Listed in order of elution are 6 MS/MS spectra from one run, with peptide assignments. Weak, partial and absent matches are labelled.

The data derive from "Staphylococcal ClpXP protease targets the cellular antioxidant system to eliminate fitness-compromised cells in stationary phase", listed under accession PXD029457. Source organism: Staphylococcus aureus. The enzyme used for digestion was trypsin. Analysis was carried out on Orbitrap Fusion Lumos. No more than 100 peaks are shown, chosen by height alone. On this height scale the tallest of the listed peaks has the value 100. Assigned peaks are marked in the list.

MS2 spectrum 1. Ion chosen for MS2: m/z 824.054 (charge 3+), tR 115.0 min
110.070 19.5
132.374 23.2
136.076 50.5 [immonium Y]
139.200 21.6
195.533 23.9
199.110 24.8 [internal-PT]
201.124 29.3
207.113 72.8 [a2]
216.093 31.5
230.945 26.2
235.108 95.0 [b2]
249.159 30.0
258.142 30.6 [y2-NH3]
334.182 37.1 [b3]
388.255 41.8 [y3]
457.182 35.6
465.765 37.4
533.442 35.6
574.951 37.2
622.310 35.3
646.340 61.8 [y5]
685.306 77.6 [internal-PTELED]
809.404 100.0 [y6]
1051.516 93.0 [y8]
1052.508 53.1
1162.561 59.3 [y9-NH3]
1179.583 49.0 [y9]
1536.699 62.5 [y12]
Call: SFVC[+57.0215]PTELEDLQNQYEELQK
Posterior probability: 90%
Modified residues: carbamidomethylation on C4 | Protein match: Alkyl hydroperoxide reductase C (ahpC, P0A0B5)

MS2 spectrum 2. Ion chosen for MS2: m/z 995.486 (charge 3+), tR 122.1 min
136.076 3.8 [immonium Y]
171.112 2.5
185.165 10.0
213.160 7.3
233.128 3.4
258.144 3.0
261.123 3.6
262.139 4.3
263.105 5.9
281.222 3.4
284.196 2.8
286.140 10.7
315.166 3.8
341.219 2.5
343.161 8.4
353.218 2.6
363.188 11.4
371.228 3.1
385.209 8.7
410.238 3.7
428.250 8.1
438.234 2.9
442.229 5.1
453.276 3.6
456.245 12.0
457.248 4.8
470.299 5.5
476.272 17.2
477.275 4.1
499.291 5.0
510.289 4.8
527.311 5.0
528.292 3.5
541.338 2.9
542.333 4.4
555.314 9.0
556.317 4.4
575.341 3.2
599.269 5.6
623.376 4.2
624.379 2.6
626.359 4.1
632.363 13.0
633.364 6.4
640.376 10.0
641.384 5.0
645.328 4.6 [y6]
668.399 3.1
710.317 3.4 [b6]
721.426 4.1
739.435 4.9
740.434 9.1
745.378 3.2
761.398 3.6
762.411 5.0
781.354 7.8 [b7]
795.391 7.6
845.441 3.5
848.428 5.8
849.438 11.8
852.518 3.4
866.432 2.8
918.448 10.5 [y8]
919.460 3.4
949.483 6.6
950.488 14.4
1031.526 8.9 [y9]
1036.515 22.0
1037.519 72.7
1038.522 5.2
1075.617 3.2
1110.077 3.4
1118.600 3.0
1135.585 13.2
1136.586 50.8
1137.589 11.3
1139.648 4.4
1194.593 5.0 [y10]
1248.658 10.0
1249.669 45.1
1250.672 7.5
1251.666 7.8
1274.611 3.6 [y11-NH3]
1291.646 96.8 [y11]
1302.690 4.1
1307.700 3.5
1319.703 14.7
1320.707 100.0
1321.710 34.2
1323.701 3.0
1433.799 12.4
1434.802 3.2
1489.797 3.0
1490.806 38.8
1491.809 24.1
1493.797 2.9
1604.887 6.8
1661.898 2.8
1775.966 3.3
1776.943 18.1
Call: AFYEAQAPVADTDLTVPYIC[+57.0215]LNGAEVR picked at isotope +1
Posterior probability: 55%
Alternatives: something else [45%]

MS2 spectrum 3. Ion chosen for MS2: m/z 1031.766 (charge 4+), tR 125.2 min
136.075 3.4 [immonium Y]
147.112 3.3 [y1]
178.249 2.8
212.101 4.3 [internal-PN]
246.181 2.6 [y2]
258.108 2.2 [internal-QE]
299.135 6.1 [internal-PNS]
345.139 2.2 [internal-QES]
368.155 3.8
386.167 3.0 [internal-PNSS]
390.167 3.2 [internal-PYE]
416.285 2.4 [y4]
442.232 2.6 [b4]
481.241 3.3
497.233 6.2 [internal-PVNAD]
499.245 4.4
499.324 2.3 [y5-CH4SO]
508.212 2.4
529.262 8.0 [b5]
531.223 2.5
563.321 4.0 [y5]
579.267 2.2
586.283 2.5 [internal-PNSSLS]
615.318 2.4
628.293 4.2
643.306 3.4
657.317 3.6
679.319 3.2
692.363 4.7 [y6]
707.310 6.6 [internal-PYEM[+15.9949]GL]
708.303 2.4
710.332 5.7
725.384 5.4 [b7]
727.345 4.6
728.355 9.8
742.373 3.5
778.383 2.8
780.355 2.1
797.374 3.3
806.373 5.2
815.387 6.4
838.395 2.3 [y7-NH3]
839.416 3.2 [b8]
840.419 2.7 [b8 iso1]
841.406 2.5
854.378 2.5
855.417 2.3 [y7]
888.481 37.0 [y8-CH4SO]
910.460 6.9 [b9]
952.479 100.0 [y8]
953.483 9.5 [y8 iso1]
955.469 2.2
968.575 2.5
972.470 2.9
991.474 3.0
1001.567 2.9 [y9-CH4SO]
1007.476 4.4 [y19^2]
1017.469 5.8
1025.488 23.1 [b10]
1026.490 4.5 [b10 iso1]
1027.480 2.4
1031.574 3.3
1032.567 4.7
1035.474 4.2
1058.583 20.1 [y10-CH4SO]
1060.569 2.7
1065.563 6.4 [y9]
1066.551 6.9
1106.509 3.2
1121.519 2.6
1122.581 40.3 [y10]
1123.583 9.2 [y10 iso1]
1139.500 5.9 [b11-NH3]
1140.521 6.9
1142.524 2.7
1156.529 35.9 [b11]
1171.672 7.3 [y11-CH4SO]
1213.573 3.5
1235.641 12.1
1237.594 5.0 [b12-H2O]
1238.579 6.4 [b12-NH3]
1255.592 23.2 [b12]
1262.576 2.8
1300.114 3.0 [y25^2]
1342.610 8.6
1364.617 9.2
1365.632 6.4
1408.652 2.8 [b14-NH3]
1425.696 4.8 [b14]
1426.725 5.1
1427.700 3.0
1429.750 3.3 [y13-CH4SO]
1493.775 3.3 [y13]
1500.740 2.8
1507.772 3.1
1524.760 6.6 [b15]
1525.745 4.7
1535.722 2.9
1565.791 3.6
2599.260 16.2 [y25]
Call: LAQESPVNADMVIGVPNSSLSAASGYAEEIGLPYEM[+15.9949]GLVK picked at isotope +1
Posterior probability: 99%
Modified residues: oxidation on M36 | Protein match: Amidophosphoribosyltransferase (purF, P65831)

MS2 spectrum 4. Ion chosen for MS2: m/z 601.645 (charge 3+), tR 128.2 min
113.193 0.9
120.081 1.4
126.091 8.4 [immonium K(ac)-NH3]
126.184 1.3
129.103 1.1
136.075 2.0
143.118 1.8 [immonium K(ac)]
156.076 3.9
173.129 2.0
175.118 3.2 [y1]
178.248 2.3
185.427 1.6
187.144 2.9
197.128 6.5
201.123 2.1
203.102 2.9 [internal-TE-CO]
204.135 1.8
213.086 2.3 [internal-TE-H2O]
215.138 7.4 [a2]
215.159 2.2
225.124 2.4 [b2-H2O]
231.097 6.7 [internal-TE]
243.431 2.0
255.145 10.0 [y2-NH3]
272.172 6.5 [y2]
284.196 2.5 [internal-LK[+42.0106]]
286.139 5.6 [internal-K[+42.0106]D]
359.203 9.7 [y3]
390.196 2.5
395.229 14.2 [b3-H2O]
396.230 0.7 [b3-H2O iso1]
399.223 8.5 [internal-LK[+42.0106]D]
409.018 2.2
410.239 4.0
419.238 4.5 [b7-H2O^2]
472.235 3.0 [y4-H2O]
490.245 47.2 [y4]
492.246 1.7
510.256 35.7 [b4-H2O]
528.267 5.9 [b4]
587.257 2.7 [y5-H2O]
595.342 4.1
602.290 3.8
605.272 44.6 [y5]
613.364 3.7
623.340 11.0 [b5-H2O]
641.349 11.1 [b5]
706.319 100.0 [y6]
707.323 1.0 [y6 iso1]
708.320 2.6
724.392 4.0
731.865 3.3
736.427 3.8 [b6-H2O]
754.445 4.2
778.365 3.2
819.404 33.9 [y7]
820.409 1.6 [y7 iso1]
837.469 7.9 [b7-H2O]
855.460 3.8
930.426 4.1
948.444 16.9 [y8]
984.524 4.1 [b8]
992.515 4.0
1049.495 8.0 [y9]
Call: ELK[+42.0106]DLLTEITDMSPR
Posterior probability: 85%
Alternatives: something else [15%]
Modified residues: acetylation on K3

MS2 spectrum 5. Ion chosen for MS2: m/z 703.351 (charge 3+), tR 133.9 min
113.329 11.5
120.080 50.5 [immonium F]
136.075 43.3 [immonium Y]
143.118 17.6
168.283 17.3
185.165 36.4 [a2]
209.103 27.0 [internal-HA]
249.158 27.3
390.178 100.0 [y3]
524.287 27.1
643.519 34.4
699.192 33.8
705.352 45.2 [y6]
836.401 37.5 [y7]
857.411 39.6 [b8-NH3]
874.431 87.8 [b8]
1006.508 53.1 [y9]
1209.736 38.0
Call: VLNDDFGLVEGLMTTIHAY
Posterior probability: 90%
Modified residues: none

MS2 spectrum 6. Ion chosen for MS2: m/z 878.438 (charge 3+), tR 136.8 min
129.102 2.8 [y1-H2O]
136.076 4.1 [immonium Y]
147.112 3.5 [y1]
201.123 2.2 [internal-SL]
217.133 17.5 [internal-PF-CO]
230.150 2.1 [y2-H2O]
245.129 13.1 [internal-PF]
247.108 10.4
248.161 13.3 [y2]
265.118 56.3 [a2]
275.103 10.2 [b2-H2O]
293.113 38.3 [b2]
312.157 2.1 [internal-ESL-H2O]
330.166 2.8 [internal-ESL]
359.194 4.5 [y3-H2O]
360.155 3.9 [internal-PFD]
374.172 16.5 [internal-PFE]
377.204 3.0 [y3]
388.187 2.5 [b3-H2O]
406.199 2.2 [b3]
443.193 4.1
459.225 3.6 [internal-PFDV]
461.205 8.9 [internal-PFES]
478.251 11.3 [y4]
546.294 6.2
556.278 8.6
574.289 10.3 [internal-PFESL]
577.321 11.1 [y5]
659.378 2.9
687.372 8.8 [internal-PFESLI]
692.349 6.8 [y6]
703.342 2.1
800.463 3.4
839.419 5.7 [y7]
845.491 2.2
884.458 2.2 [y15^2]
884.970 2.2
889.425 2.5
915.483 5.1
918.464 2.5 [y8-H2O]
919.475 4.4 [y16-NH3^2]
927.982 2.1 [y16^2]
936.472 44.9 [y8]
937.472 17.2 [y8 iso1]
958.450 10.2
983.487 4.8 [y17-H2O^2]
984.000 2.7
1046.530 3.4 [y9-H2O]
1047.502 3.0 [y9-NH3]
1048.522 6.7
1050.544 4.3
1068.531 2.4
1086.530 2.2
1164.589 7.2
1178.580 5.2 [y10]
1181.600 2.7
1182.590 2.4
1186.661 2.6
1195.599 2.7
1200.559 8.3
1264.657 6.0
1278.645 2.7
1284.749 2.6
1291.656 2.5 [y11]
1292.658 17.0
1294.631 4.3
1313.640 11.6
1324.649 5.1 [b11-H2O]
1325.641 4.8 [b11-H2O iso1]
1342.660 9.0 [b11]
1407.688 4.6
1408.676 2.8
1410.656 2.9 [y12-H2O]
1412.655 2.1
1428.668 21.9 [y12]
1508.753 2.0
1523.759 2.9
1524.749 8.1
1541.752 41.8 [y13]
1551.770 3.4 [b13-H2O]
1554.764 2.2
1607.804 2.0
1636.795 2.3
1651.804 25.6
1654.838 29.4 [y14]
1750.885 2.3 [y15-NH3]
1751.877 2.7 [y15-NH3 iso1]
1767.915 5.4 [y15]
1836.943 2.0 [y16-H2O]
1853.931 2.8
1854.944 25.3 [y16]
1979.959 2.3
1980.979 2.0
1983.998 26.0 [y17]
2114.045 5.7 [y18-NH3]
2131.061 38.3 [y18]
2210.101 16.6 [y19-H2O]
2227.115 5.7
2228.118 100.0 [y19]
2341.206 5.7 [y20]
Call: EYLPFESLILDLNQPFDVTETK and a sodium ion in place of a proton (+21.982 Da), position not fixed by the fragments
Posterior probability: 90%
Protein match: Small ribosomal subunit protein uS9 (rpsI, P66645)